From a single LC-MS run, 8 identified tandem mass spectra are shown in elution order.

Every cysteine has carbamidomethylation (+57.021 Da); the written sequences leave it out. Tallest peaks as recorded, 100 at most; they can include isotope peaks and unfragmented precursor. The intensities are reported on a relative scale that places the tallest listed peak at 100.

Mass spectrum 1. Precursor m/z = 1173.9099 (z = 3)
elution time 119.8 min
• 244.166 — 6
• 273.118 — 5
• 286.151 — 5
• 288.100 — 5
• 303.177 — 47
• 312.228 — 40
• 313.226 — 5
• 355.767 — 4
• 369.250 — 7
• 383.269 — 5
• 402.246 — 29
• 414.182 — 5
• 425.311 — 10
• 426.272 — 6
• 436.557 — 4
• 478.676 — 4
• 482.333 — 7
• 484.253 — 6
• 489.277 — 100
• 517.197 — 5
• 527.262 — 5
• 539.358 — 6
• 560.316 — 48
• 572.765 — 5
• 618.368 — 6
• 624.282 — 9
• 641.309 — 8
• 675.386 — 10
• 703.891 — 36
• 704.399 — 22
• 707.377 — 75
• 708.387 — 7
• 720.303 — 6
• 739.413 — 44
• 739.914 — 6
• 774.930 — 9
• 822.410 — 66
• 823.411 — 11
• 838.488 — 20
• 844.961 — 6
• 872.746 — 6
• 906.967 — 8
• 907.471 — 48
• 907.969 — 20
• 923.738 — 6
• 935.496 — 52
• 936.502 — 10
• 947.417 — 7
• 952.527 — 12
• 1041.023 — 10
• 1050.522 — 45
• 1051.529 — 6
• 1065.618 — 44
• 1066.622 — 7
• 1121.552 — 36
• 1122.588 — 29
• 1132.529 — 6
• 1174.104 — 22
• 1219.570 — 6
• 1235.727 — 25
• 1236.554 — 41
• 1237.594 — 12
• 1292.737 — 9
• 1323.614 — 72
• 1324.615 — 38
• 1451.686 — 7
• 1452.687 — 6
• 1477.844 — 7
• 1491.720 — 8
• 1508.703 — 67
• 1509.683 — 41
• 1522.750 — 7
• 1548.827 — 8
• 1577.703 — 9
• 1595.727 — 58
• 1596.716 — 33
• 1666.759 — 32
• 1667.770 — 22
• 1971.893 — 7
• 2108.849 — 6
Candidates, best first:
#1 LVVLGGPAMNIGLGGGAASSMASGQSDADLDFASVQR | 99%
Matched intensity: 66%; Organism: Escherichia coli
Fragment matches: 303.177 (y2), 402.246 (y3), 489.277 (y4), 560.316 (y5), 707.377 (y6), 822.410 (y7), 935.496 (y8), 1050.522 (y9), 1121.552 (y10), 1323.614 (y12), 1451.686 (y13), 1508.703 (y14), 1595.727 (y15), 1666.759 (y16), 1971.893 (y19), 312.228 (b3), 425.311 (b4), 482.333 (b5), 539.358 (b6), 838.488 (b9), 952.527 (b10), 1065.618 (b11), 1235.727 (b13), 1292.737 (b14), 286.151 (y2-NH3), 1219.570 (y11-NH3), 1577.703 (y15-H2O), 273.118 (internal-SGQ), 369.250 (internal-VVLG), 414.182 (internal-PAMN), 527.262 (internal-PAMNI), 823.411 (y7 13C), 936.502 (y8 13C), 1051.529 (y9 13C), 1066.622 (b11 13C), 1324.615 (y12 13C), 1452.687 (y13 13C), 1667.770 (y16 13C)

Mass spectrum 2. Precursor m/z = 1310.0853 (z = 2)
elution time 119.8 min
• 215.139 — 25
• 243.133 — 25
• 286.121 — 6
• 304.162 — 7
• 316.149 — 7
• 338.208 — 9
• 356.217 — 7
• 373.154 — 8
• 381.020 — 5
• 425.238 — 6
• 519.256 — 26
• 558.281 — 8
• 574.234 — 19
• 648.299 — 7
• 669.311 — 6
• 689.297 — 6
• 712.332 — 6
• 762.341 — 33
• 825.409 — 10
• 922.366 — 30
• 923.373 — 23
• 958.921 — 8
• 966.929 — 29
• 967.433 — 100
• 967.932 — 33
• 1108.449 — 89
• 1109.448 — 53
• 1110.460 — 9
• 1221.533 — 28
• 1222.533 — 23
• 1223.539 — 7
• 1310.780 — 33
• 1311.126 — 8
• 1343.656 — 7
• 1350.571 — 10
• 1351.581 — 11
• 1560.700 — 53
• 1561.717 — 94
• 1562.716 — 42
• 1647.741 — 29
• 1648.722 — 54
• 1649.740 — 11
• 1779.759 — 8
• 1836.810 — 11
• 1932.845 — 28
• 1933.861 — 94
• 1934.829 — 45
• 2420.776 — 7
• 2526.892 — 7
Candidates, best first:
#1 EILSDEPGMSPLEIWCNESQER | 99%
Matched intensity: 50%; Organism: Escherichia coli
Fragment matches: 304.162 (y2), 519.256 (y4), 648.299 (y5), 762.341 (y6), 922.366 (y7), 1108.449 (y8), 1221.533 (y9), 1350.571 (y10), 1560.700 (y12), 1647.741 (y13), 1932.845 (y16), 966.929 (y16++), 243.133 (b2), 356.217 (b3), 558.281 (b5), 338.208 (b3-H2O), 425.238 (b4-H2O), 669.311 (b6-H2O), 215.139 (a2), 286.121 (internal-PGM), 316.149 (internal-LSD), 373.154 (internal-PGMS), 923.373 (y7 13C), 1109.448 (y8 13C), 1110.460 (y8 13C2), 1222.533 (y9 13C), 1223.539 (y9 13C2), 1351.581 (y10 13C)

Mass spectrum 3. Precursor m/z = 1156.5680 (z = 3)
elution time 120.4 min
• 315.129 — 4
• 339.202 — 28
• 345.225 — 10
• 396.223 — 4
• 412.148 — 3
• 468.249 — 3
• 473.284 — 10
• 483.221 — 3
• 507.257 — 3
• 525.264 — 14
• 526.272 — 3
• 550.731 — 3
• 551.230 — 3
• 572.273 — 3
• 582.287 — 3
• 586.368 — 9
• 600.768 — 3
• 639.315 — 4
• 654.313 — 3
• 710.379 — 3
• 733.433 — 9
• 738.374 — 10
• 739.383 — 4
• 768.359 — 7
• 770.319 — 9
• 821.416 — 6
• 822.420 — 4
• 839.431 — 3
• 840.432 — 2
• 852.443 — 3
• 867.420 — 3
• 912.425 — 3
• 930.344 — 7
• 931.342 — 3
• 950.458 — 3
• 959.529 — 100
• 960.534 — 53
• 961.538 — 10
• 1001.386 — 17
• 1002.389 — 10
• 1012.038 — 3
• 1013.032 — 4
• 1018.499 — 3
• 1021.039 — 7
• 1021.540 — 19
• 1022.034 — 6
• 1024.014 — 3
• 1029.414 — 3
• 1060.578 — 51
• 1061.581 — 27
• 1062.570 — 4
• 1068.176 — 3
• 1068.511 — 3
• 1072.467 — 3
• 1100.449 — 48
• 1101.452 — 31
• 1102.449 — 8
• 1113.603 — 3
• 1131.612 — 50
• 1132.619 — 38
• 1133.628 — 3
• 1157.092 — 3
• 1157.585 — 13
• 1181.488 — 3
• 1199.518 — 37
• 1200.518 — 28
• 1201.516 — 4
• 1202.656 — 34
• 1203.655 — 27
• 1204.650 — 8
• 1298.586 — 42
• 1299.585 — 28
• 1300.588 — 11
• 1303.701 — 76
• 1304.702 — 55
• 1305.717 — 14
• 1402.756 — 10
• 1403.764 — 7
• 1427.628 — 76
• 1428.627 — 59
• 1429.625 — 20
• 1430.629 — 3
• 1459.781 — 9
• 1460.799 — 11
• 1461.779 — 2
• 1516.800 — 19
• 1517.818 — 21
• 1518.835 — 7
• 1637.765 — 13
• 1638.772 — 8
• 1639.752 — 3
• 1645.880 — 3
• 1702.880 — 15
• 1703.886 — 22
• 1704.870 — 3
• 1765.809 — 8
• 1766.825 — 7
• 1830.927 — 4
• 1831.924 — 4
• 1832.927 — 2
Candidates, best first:
#1 AVMDDHTCAVVVEPIQGEGGVTAATPEFLQGLR | 99%
Matched intensity: 86%; Organism: Escherichia coli
Fragment matches: 345.225 (y3), 473.284 (y4), 586.368 (y5), 733.433 (y6), 959.529 (y8), 1060.578 (y9), 1131.612 (y10), 1202.656 (y11), 1303.701 (y12), 1402.756 (y13), 1459.781 (y14), 1516.800 (y15), 1645.880 (y16), 1702.880 (y17), 1830.927 (y18), 1021.039 (y20++), 770.319 (b7), 930.344 (b8), 1001.386 (b9), 1100.449 (b10), 550.731 (b10++), 1199.518 (b11), 1298.586 (b12), 1427.628 (b13), 1637.765 (b15), 1765.809 (b16), 1113.603 (y10-H2O), 1012.038 (y20-H2O++), 1181.488 (b11-H2O), 315.129 (internal-QGE), 339.202 (internal-PIQ), 396.223 (internal-PIQG), 525.264 (internal-PIQGE), 582.287 (internal-PIQGEG), 526.272 (internal-PIQGE 13C), 551.230 (b10++ 13C), 931.342 (b8 13C), 960.534 (y8 13C), 961.538 (y8 13C2), 1002.389 (b9 13C), 1061.581 (y9 13C), 1101.452 (b10 13C), 1102.449 (b10 13C2), 1132.619 (y10 13C), 1133.628 (y10 13C2), 1200.518 (b11 13C), 1201.516 (b11 13C2), 1203.655 (y11 13C), 1204.650 (y11 13C2), 1299.585 (b12 13C), 1300.588 (b12 13C2), 1304.702 (y12 13C), 1403.764 (y13 13C), 1428.627 (b13 13C), 1429.625 (b13 13C2), 1430.629 (b13 13C3), 1638.772 (b15 13C), 1703.886 (y17 13C), 1766.825 (b16 13C), 1831.924 (y18 13C), 1832.927 (y18 13C2)

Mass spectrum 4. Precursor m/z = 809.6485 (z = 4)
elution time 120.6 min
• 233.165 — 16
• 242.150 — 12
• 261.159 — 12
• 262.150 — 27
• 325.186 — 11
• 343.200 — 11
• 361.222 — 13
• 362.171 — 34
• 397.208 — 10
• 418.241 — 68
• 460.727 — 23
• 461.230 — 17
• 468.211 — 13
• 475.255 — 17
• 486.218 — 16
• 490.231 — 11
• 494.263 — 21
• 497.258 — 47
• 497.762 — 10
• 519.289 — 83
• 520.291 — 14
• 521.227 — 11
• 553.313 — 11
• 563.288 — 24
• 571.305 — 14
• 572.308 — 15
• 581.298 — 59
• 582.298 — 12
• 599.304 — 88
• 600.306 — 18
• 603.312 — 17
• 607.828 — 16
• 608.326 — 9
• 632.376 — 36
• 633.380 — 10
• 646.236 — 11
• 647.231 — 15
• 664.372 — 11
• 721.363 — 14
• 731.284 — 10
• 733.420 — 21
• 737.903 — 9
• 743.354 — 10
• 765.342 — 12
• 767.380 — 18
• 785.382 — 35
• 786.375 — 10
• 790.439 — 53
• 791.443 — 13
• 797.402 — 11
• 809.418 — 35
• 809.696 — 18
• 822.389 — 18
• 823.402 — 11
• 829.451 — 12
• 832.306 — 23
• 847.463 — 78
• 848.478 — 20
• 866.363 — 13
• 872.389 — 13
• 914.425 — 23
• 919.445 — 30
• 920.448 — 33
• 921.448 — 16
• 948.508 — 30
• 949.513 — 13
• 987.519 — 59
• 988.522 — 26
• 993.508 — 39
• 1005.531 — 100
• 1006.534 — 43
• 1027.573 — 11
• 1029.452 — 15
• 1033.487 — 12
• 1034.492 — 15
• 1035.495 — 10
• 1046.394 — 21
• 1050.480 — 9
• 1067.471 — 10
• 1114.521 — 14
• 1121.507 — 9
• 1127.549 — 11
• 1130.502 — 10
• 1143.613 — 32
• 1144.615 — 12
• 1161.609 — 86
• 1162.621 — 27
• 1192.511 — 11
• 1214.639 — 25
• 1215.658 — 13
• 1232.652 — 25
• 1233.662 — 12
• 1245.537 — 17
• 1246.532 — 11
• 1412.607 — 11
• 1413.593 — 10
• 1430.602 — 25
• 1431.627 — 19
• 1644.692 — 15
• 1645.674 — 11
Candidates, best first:
#1 TTGPEIWEDTDGQVDVFIAGVGTGGTLTGVSR | 99%
Matched intensity: 62%; Organism: Escherichia coli
Fragment matches: 262.150 (y2), 361.222 (y3), 418.241 (y4), 519.289 (y5), 632.376 (y6), 733.420 (y7), 790.439 (y8), 847.463 (y9), 948.508 (y10), 1005.531 (y11), 1232.652 (y14), 486.218 (b5), 599.304 (b6), 785.382 (b7), 914.425 (b8), 1029.452 (b9), 1130.502 (b10), 1245.537 (b11), 1430.602 (b13), 1644.692 (b15), 829.451 (y9-H2O), 987.519 (y11-H2O), 494.263 (y11-H2O++), 1143.613 (y13-H2O), 572.308 (y13-H2O++), 1214.639 (y14-H2O), 607.828 (y14-H2O++), 664.372 (y15-H2O++), 737.903 (y16-H2O++), 468.211 (b5-H2O), 581.298 (b6-H2O), 767.380 (b7-H2O), 1412.607 (b13-H2O), 1413.593 (b13-NH3), 571.305 (a6), 233.165 (internal-FI-CO), 242.150 (internal-IAG), 261.159 (internal-FI), 362.171 (internal-DVF), 397.208 (internal-GPEI), 475.255 (internal-DVFI), 520.291 (y5 13C), 582.298 (b6-H2O 13C), 600.306 (b6 13C), 608.326 (y14-H2O++ 13C), 633.380 (y6 13C), 791.443 (y8 13C), 949.513 (y10 13C), 988.522 (y11-H2O 13C), 1006.534 (y11 13C), 1144.615 (y13-H2O 13C), 1233.662 (y14 13C), 1246.532 (b11 13C)

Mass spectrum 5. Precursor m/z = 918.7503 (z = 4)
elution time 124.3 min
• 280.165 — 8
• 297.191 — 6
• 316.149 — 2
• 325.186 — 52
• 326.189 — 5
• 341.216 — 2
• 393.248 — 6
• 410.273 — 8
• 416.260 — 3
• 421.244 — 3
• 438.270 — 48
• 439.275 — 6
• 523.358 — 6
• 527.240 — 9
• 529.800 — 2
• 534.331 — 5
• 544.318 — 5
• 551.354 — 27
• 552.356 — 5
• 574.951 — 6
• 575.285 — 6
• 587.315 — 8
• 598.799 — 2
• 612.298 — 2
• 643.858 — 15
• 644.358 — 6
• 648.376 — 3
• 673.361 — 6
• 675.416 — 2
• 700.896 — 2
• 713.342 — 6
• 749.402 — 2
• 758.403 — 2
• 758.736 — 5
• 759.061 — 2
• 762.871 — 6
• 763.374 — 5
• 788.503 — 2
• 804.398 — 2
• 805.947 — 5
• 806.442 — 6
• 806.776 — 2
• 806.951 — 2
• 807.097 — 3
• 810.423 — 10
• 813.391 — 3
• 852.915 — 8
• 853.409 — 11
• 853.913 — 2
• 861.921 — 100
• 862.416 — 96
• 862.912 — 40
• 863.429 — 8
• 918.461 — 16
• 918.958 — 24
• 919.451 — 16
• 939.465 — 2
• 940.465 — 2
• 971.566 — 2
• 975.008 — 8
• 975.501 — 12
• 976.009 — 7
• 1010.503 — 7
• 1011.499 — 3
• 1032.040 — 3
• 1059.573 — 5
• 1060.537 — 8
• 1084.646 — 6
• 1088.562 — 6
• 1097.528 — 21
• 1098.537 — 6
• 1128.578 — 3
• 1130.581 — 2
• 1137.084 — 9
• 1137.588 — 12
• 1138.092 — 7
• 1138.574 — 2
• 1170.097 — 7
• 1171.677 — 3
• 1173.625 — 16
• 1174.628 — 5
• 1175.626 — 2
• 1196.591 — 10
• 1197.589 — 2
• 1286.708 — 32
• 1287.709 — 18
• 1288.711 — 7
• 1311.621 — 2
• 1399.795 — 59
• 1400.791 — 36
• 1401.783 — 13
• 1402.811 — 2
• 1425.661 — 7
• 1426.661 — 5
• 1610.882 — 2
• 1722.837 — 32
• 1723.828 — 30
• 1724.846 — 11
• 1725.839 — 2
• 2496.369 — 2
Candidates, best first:
#1 DISPQAPTHILIIPNILIPTVNDVSAEHEQALGR | 99%
Matched intensity: 85%; Organism: Escherichia coli
Fragment matches: 416.260 (y4), 544.318 (y5), 673.361 (y6), 810.423 (y7), 939.465 (y8), 1010.503 (y9), 1097.528 (y10), 1196.591 (y11), 598.799 (y11++), 1311.621 (y12), 1425.661 (y13), 713.342 (y13++), 762.871 (y14++), 813.391 (y15++), 1722.837 (y16), 861.921 (y16++), 574.951 (y16+++), 975.008 (y18++), 1088.562 (y20++), 1137.084 (y21++), 758.403 (y21+++), 316.149 (b3), 612.298 (b6), 1060.537 (b10), 1173.625 (b11), 587.315 (b11++), 1286.708 (b12), 643.858 (b12++), 1399.795 (b13), 1610.882 (b15), 805.947 (b15++), 804.398 (y15-H2O++), 852.915 (y16-H2O++), 853.409 (y16-NH3++), 1128.578 (y21-NH3++), 325.186 (internal-IPN), 341.216 (internal-NIL), 438.270 (internal-IIPN), 551.354 (internal-PNILI), 675.416 (internal-PTHILI), 326.189 (internal-IPN 13C), 439.275 (internal-IIPN 13C), 552.356 (internal-PNILI 13C), 575.285 (y16+++ 13C), 644.358 (b12++ 13C), 758.736 (y21+++ 13C), 763.374 (y14++ 13C), 806.442 (b15++ 13C), 853.913 (y16-NH3++ 13C), 862.416 (y16++ 13C), 862.912 (y16++ 13C2), 940.465 (y8 13C), 975.501 (y18++ 13C), 976.009 (y18++ 13C2), 1011.499 (y9 13C), 1098.537 (y10 13C), 1137.588 (y21++ 13C), 1138.092 (y21++ 13C2), 1174.628 (b11 13C), 1175.626 (b11 13C2), 1197.589 (y11 13C), 1287.709 (b12 13C), 1288.711 (b12 13C2), 1400.791 (b13 13C), 1401.783 (b13 13C2), 1426.661 (y13 13C), 1723.828 (y16 13C), 1724.846 (y16 13C2), 1725.839 (y16 13C3)

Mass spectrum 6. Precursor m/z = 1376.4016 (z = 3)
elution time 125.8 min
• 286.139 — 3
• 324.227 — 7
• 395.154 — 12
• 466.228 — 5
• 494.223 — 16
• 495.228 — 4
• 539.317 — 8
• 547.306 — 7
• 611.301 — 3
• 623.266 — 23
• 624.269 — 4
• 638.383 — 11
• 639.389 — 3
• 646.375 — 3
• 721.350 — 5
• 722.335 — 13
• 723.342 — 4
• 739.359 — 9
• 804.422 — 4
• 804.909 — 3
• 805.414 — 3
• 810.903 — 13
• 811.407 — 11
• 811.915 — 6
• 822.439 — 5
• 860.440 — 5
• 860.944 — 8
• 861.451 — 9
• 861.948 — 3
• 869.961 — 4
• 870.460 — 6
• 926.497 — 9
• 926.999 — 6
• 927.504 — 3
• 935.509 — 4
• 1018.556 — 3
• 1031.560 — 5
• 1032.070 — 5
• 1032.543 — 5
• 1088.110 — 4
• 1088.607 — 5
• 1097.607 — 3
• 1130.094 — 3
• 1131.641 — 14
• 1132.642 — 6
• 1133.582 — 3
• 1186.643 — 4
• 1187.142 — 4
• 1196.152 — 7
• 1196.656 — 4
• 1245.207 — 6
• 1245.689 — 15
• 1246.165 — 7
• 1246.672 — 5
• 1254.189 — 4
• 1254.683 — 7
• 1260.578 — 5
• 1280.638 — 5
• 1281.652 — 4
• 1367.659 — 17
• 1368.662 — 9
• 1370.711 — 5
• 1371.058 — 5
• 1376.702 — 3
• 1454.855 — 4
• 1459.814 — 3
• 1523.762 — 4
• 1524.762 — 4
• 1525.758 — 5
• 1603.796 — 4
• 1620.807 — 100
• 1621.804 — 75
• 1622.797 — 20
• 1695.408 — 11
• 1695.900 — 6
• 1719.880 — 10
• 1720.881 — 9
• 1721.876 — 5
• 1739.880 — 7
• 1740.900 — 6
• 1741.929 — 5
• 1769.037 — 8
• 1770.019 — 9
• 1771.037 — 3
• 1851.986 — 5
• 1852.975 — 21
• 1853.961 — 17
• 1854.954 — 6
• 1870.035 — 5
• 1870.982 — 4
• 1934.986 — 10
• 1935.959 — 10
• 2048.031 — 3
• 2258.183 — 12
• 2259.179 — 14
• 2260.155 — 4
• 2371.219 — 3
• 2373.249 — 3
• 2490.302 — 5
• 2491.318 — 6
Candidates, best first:
#1 QPGEVEVPVIGGHSGVTILPLLSQVPGVSFTEQEVADLTK | 90%
Matched intensity: 78%; Organism: Escherichia coli
Fragment matches: 547.306 (y5), 646.375 (y6), 1133.582 (y10), 1280.638 (y11), 1367.659 (y12), 1523.762 (y14), 1620.807 (y15), 810.903 (y15++), 1719.880 (y16), 860.440 (y16++), 1934.986 (y18), 2048.031 (y19), 2258.183 (y21), 739.359 (b7), 822.439 (b17++), 1870.035 (b19), 935.509 (b19++), 1254.189 (b25++), 1603.796 (y15-NH3), 395.154 (b4-NH3), 494.223 (b5-NH3), 623.266 (b6-NH3), 721.350 (b7-H2O), 722.335 (b7-NH3), 1031.560 (b10-NH3), 1525.758 (b16-NH3), 1739.880 (b18-NH3), 869.961 (b18-H2O++), 870.460 (b18-NH3++), 1851.986 (b19-H2O), 1852.975 (b19-NH3), 926.497 (b19-H2O++), 1088.110 (b22-H2O++), 1131.641 (b23-H2O++), 1196.152 (b24-NH3++), 1245.207 (b25-H2O++), 1245.689 (b25-NH3++), 1370.711 (precursor-NH3+++), 286.139 (internal-GEV), 324.227 (internal-ILP), 539.317 (internal-PLLSQ), 611.301 (internal-PGEVEV), 638.383 (internal-PLLSQV), 495.228 (b5-NH3 13C), 624.269 (b6-NH3 13C), 639.389 (internal-PLLSQV 13C), 723.342 (b7-NH3 13C), 811.407 (y15++ 13C), 811.915 (y15++ 13C2), 860.944 (y16++ 13C), 861.451 (y16++ 13C2), 861.948 (y16++ 13C3), 926.999 (b19-H2O++ 13C), 927.504 (b19-H2O++ 13C2), 1088.607 (b22-H2O++ 13C), 1196.656 (b24-NH3++ 13C), 1254.683 (b25++ 13C), 1281.652 (y11 13C), 1368.662 (y12 13C), 1524.762 (y14 13C), 1621.804 (y15 13C), 1622.797 (y15 13C2), 1720.881 (y16 13C), 1721.876 (y16 13C2), 2259.179 (y21 13C)

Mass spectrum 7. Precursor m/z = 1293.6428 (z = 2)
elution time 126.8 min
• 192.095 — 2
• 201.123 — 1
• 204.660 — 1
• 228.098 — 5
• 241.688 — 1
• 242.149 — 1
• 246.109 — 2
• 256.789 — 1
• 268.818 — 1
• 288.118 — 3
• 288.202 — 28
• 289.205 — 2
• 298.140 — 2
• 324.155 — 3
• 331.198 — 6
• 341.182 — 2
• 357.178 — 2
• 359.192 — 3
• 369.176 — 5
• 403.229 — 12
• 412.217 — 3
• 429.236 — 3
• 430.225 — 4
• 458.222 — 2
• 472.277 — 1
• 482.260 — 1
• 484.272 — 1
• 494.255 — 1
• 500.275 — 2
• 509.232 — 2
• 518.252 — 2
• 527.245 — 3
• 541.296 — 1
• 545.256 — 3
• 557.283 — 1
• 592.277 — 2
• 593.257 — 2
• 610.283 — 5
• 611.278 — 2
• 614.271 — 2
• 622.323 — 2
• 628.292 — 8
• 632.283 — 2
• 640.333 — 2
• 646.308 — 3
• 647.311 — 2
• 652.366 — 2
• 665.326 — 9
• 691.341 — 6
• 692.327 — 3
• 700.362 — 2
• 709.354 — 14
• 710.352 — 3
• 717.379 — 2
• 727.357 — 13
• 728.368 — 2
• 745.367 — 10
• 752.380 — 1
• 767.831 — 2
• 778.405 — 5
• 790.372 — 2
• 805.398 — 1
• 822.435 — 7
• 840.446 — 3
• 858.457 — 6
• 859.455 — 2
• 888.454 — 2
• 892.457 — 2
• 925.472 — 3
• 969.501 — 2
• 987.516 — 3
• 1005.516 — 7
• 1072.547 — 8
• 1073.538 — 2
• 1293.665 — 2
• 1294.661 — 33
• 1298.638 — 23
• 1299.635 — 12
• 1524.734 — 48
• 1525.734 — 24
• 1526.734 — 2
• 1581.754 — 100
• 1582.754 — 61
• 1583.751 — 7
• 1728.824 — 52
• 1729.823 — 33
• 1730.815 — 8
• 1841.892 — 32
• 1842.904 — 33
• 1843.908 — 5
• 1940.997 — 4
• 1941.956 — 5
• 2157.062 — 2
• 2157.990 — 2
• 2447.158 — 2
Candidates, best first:
#1 STGIADTVLFGPEPEFFLFDDIR | 99%
Matched intensity: 82%; Organism: Escherichia coli
Fragment matches: 288.202 (y2), 403.229 (y3), 518.252 (y4), 665.326 (y5), 778.405 (y6), 925.472 (y7), 1072.547 (y8), 1298.638 (y10), 1524.734 (y12), 1581.754 (y13), 1728.824 (y14), 1841.892 (y15), 1940.997 (y16), 2157.062 (y18), 246.109 (b3), 359.192 (b4), 430.225 (b5), 545.256 (b6), 646.308 (b7), 745.367 (b8), 858.457 (b9), 1005.516 (b10), 228.098 (b3-H2O), 341.182 (b4-H2O), 412.217 (b5-H2O), 527.245 (b6-H2O), 628.292 (b7-H2O), 727.357 (b8-H2O), 840.446 (b9-H2O), 987.516 (b10-H2O), 331.198 (a4), 717.379 (a8), 201.123 (internal-TV), 242.149 (internal-GIA), 288.118 (internal-ADT), 324.155 (internal-PEP), 357.178 (internal-GIAD), 429.236 (internal-DTVL), 289.205 (y2 13C), 647.311 (b7 13C), 728.368 (b8-H2O 13C), 859.455 (b9 13C), 1299.635 (y10 13C), 1525.734 (y12 13C), 1526.734 (y12 13C2), 1582.754 (y13 13C), 1583.751 (y13 13C2), 1729.823 (y14 13C), 1730.815 (y14 13C2), 1842.904 (y15 13C), 1843.908 (y15 13C2)

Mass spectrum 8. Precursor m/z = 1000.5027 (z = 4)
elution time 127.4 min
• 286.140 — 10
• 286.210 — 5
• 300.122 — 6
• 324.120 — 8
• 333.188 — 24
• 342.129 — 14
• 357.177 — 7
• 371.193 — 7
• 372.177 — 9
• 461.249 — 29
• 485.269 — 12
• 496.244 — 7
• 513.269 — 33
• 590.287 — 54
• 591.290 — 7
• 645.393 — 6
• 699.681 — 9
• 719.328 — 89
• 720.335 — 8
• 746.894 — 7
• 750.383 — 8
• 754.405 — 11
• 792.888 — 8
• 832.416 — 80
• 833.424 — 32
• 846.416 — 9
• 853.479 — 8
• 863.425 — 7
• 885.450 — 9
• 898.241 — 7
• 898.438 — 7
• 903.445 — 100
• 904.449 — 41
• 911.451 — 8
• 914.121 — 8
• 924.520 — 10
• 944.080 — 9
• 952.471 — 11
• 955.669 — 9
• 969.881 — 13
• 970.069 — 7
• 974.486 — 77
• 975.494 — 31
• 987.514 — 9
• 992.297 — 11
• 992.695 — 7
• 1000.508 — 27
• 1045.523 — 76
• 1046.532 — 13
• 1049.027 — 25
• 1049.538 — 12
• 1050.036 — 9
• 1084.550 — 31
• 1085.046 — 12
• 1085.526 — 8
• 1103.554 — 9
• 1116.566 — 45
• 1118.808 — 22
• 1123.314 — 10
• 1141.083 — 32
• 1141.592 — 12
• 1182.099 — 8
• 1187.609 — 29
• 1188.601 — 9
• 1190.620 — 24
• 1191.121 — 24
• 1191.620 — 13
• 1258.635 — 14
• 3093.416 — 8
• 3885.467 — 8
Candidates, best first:
#1 GIDQVGLAVAEM[Oxidation]DRVTQQNAALVEESAAAAAALEEQASR | 90%
Matched intensity: 64%; Organism: Escherichia coli
Fragment matches: 333.188 (y3), 461.249 (y4), 590.287 (y5), 719.328 (y6), 832.416 (y7), 903.445 (y8), 974.486 (y9), 1045.523 (y10), 1116.566 (y11), 1187.609 (y12), 1258.635 (y13), 286.140 (b3), 513.269 (b5), 754.405 (b8), 853.479 (b9), 924.520 (b10), 885.450 (y8-H2O), 496.244 (b5-NH3), 485.269 (a5), 357.177 (internal-IDQ), 371.193 (internal-AVAE), 372.177 (internal-LEE), 591.290 (y5 13C), 720.335 (y6 13C), 833.424 (y7 13C), 904.449 (y8 13C), 975.494 (y9 13C), 1046.532 (y10 13C)

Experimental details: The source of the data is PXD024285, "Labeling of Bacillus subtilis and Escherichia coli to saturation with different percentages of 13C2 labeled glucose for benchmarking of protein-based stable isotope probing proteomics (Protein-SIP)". Species in the dataset: Escherichia coli and Bacillus subtilis subsp. subtilis 6051-HGW. The sample: strain: K12; material: cells; medium: M9 minimal medium with glucose; treatment: glucose-2-13C labeling; dose: 0% 13C2 glucose (natural abundance). The digestion used trypsin. Peptides were fragmented with HCD and the spectra were recorded on Q Exactive Plus.